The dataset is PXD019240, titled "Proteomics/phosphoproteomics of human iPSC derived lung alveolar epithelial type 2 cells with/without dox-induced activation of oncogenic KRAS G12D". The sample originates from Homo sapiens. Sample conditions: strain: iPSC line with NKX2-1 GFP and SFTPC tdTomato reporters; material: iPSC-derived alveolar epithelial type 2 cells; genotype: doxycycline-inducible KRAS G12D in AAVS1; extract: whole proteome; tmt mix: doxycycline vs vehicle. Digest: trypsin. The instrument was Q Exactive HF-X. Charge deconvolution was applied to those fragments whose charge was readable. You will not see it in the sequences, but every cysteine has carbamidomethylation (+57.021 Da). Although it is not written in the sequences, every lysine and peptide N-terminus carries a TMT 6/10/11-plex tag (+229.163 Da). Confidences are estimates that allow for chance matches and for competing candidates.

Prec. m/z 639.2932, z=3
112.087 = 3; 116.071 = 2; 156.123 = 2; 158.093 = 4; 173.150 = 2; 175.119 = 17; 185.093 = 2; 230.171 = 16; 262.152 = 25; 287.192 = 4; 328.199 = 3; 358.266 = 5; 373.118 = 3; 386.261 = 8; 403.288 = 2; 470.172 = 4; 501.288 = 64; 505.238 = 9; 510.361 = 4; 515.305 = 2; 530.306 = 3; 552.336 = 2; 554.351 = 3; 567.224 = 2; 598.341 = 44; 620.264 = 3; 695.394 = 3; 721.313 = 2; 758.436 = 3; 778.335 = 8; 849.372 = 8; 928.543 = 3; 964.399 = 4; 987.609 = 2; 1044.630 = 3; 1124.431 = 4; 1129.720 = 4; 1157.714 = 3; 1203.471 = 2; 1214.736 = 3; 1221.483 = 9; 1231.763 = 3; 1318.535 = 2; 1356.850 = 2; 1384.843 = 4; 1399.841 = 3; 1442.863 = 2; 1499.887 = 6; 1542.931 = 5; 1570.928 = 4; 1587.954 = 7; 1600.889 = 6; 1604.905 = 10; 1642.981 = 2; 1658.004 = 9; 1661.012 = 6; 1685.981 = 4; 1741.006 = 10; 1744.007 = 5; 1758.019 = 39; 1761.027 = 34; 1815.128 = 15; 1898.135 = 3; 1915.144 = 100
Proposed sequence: GVDPPPCDAGTDQDSR
Match probability: 99%
Modified residues: only the fixed ones | Elemental formula: C74[13C]4H123N22[15N]O31S | Calculated monoisotopic mass: 1914.8581 Da | Mass error: -0.2 ppm | Share of listed intensity explained: 43% | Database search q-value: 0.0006 | Order not fixed by the main ion series: Q13-D14
Ion assignments:
175.119  y1
262.152  y2
505.238  y4
620.264  y5
721.313  y6
778.335  y7
849.372  y8
964.399  y9
1124.431  y10
1221.483  y11
1318.535  y12
287.192  b1
386.261  b2
501.288  b3
598.341  b4
695.394  b5
158.093  y1-NH3
1203.471  y11-H2O
358.266  a2
373.118  PCD internal
470.172  PPCD internal
567.224  PPPCD internal
112.087  imm R-NH3
230.171  whole tag